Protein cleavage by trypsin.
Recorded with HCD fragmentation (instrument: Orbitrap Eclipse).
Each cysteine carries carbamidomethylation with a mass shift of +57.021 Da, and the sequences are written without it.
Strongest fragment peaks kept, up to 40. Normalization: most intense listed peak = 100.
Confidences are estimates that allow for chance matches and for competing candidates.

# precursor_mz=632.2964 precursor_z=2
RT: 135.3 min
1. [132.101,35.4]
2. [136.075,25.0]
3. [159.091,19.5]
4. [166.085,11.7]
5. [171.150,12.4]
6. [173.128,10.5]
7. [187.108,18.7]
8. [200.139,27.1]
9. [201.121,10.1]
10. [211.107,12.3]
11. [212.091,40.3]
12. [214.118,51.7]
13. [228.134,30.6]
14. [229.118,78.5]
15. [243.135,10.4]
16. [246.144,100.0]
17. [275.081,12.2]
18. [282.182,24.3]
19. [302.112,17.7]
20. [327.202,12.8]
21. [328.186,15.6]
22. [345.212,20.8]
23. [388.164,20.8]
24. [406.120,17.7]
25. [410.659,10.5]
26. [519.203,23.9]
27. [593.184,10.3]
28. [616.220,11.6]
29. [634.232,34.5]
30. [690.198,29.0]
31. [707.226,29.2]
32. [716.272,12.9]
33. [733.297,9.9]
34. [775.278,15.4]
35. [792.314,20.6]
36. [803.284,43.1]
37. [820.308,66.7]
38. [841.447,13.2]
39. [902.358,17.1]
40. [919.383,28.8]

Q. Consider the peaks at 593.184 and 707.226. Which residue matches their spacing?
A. A residue mass of 114.043, that of asparagine (N), matches the observed gap of 114.042.

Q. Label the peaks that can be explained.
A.
* 132.101 = y1
* 159.091 = W immonium
* 214.118 = int(VN)
* 228.134 = y2-H2O
* 229.118 = y2-NH3
* 246.144 = y2
* 275.081 = int(CN)
* 302.112 = b2
* 327.202 = y3-H2O
* 328.186 = y3-NH3
* 345.212 = y3
* 388.164 = int(CNL)
* 406.120 = int(MCN)
* 519.203 = int(MCNL)
* 593.184 = b4
* 690.198 = b5-NH3
* 707.226 = b5
* 792.314 = a6
* 803.284 = b6-NH3
* 820.308 = b6
* 902.358 = b7-NH3
* 919.383 = b7

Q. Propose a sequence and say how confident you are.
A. WDMCNLVVNL (confidence 99%)